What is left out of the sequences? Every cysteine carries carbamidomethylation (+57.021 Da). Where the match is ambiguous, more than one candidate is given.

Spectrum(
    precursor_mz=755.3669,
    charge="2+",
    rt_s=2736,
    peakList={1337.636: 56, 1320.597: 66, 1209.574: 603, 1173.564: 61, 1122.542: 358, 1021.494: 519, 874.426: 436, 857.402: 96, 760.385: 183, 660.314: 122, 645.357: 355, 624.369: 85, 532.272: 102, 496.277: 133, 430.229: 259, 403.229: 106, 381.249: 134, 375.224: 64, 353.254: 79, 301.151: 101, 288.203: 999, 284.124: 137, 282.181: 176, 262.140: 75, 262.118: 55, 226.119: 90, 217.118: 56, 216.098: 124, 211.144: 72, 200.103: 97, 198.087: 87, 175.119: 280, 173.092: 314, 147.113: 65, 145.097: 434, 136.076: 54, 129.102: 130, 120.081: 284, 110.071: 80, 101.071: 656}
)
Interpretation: TAQSTFNDLQ[+0.9840]DLR
Confidence in the match: high
Alternatives: none close
Mods: deamidation on Q10; Calculated monoisotopic mass: 1508.7107 Da; Intensity explained: 80%
Fragment matches: 288.203 is y(2), 101.071 is imm Q, 1209.574 is y(10), 1021.494 is y(8), 874.426 is y(7), 145.097 is a(2), 1122.542 is y(9), 645.357 is y(5), 173.092 is b(2), 120.081 is imm F, 175.119 is y(1), 760.385 is y(6), 284.124 is b(3)-NH3, 216.098 is QS internal, 660.314 is y(11)-H2O++, 403.229 is y(3), 532.272 is y(4), 301.151 is b(3), 200.103 is AQ internal, 857.402 is y(7)-NH3, 198.087 is QS-H2O internal, 1320.597 is y(11)-NH3, 1337.636 is y(11), 262.118 is FN internal

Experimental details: Organism(s): Homo sapiens. Recorded for this sample: clinical group: histologically normal; time: adult; material: lung; extract: basic reversed-phase peptide fractionation; method: basic reversed-phase fractionation, LTQ Orbitrap Velos; fraction: 21. Dissociation method: HCD.